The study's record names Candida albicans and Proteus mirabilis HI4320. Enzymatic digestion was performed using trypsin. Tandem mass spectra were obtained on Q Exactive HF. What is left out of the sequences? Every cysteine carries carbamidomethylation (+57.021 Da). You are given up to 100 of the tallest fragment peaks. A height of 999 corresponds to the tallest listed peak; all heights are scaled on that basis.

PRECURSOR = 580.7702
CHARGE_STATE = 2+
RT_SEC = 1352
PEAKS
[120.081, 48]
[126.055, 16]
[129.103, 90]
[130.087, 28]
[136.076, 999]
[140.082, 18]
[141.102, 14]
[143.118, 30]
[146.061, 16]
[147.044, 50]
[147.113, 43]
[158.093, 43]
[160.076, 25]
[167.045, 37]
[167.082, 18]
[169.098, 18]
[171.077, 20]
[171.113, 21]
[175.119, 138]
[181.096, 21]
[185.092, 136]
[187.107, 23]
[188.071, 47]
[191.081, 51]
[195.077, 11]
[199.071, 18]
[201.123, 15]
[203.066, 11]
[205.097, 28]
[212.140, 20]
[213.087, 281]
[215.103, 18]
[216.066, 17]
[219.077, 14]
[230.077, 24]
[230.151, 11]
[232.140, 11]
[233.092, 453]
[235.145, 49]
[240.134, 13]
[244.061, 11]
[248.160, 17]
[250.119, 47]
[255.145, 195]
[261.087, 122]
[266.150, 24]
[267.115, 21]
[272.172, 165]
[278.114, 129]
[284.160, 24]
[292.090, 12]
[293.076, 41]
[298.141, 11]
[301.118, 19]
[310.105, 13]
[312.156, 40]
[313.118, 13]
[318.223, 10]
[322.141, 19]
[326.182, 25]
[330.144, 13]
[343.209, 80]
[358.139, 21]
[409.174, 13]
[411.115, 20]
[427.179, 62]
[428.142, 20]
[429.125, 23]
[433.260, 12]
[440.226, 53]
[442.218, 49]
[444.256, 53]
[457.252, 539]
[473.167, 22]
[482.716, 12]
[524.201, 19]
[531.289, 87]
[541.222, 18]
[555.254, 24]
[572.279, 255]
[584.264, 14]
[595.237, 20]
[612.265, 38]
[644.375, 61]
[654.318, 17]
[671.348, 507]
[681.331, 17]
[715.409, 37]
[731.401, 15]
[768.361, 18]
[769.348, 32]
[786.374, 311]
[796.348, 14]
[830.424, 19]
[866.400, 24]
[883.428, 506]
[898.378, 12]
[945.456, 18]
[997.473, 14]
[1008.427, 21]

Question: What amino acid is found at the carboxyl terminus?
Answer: Arginine [R].

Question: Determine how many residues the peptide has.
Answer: 10 residues in total.

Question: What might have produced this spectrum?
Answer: YNPDVDNAPR [0.99]

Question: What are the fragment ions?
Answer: 136.076 (Imm-Y), 141.102 (AP-CO internal), 158.093 (y1-NH3), 169.098 (AP internal), 175.119 (y1), 185.092 (PD-CO internal), 187.107 (DV-CO internal), 213.087 (PD internal), 215.103 (DV internal), 230.077 (DN internal), 250.119 (a2), 255.145 (y2-NH3), 261.087 (b2-NH3), 272.172 (y2), 278.114 (b2), 312.156 (PDV internal), 326.182 (y3-NH3), 343.209 (y3), 358.139 (b3-NH3), 440.226 (y4-NH3), 442.218 (y8^2), 457.252 (y4), 473.167 (b4-NH3), 541.222 (PDVDN internal), 555.254 (y5-NH3), 572.279 (y5), 612.265 (PDVDNA internal), 654.318 (y6-NH3), 671.348 (y6), 768.361 (y7-H2O), 769.348 (y7-NH3), 786.374 (y7), 866.400 (y8-NH3), 883.428 (y8), 997.473 (y9)